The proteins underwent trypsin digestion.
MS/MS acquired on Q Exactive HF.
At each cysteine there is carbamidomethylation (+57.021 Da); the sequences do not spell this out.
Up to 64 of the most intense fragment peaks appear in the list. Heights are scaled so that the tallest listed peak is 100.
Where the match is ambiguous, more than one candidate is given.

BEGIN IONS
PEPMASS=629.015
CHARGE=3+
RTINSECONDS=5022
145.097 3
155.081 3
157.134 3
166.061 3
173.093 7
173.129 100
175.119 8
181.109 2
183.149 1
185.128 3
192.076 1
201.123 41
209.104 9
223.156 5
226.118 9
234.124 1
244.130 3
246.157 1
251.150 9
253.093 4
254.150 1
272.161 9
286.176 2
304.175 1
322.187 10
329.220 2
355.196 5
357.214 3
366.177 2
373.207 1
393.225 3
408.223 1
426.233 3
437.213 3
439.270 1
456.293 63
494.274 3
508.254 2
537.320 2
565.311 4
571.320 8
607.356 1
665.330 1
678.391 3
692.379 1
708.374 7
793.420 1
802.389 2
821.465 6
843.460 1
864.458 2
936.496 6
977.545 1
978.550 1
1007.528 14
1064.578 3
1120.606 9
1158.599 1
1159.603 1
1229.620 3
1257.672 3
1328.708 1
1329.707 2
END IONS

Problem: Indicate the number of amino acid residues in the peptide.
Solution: Residue count: 18.

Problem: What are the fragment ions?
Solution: 175.119 is y1 | 246.157 is y2 | 456.293 is y4 | 571.320 is y5 | 708.374 is y6 | 821.465 is y7 | 936.496 is y8 | 1007.528 is y9 | 1120.606 is y10 | 1257.672 is y11 | 1328.708 is y12 | 201.123 is b2 | 272.161 is b3 | 373.207 is b4 | 1064.578 is b11 | 439.270 is y4-NH3 | 254.150 is b3-H2O | 355.196 is b4-H2O | 426.233 is b5-H2O | 173.129 is a2 | 145.097 is int(AT-CO) | 155.081 is int(AT-H2O) | 157.134 is int(LA-CO) | 173.093 is int(AT) | 181.109 is int(AH-CO) | 185.128 is int(LA) | 209.104 is int(AH) | 223.156 is int(HL-CO) | 226.118 is int(ATA-H2O) | 244.130 is int(ATA) | 251.150 is int(HL) | 253.093 is int(HD) | 286.176 is int(LAT) | 322.187 is int(IAH) | 357.214 is int(LATA) | 366.177 is int(DIH) | 393.225 is int(AIAH) | 437.213 is int(HLAD)

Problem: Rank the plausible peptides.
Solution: SLATAIAHLADIHDPLAR, probability 99%

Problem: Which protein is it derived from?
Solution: Aminopeptidase N (pepN, A0AAJ6ARN3, Microbacterium maritypicum), residues 547 to 564 (other genes whose proteins hold it: 1).

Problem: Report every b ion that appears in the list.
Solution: b2, b3, b4 and b11.

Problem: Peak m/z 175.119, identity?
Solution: m/z 175.119 is y1: the last residue (R), charge 1+.